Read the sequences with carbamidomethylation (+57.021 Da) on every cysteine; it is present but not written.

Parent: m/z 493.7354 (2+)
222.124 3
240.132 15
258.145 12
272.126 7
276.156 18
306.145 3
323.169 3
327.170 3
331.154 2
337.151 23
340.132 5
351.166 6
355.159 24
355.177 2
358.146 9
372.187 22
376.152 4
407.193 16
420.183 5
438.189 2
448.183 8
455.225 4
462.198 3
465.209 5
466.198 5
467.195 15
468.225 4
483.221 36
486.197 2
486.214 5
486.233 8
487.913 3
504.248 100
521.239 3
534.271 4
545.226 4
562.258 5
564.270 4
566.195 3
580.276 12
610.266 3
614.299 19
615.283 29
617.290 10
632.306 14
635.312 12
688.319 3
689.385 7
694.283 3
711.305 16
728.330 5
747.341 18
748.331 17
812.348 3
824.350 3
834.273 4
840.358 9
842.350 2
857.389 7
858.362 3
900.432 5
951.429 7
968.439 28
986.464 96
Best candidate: (-17.03)-QKDQPMEK
Confidence in the match: 99%
Calculated monoisotopic mass: 985.4539 Da
Bond coverage: 6 of 7
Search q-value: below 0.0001
Protein match: 2-oxoacid ferredoxin oxidoreductase Vor (vor, A0A0H3CCR2)
Precursor neutral mass: 985.456 Da
Order taken from the database: Q1-K2
Peak annotations:
b2-H2O: 222.124
b2: 240.132
y2-H2O: 258.145
y2: 276.156
a3: 327.170
b3-H2O: 337.151
internal PME-H2O: 340.132
b3: 355.159
internal PME: 358.146
internal KDQ: 372.187
y3: 407.193
a4: 455.225
b4-H2O: 465.209
b4-NH3: 466.198
b4: 483.221
y4-H2O: 486.233
y4: 504.248
b5-H2O: 562.258
b5: 580.276
y5-H2O: 614.299
y5-NH3: 615.283
y5: 632.306
b6-NH3: 694.283
b6: 711.305
y6: 747.341
b7: 840.358
p: 986.464

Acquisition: Species sampled: Caulobacter vibrioides NA1000. Sample conditions: strain: NA1000; material: whole cells. For digestion, trypsin was used. Instrument of acquisition: timsTOF Pro.